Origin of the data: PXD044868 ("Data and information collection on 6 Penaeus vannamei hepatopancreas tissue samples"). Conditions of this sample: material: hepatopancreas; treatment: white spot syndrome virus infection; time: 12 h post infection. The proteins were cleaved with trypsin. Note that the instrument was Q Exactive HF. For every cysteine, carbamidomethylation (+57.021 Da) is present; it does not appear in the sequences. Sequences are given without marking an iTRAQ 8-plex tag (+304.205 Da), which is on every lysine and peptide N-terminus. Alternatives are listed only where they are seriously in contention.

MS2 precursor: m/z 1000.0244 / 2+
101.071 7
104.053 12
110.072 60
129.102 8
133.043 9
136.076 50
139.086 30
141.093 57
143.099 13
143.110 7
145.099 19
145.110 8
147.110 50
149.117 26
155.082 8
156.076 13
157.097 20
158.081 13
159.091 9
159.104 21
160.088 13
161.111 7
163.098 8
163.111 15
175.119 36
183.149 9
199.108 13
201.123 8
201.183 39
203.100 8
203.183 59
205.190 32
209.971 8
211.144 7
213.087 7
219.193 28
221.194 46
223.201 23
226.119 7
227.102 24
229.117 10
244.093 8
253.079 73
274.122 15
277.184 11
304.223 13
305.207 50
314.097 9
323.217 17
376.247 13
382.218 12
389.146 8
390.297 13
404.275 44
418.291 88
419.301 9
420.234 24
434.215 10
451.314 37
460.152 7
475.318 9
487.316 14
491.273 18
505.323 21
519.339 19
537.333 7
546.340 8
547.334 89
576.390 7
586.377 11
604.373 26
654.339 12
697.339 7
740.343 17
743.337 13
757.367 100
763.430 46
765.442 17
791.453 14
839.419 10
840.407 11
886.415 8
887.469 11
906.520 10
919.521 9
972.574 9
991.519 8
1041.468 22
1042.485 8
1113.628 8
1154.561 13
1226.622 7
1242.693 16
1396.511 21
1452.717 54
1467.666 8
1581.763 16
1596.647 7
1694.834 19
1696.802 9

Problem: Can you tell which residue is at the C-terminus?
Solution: That is arginine (R).

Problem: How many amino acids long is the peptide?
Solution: It contains 14 residues.

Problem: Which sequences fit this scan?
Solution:
- LEPENILEPPEVCR (prob. 0.99)

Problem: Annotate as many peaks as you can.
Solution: [(175.119, "y1"), (434.215, "y3"), (757.367, "y6"), (886.415, "y7"), (1226.622, "y10"), (1452.717, "y12"), (1581.763, "y13"), (418.291, "b1"), (547.334, "b2"), (887.469, "b5"), (1113.628, "b7"), (1242.693, "b8"), (740.343, "y6-NH3"), (390.297, "a1"), (519.339, "a2"), (991.519, "parent-NH3^2+"), (389.146, "EVC internal"), (133.043, "Imm-C(cam)")]

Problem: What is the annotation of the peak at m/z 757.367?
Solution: At m/z 757.367 the ion is y6, which denotes the last 6 residues (PPEVCR), charge 1+.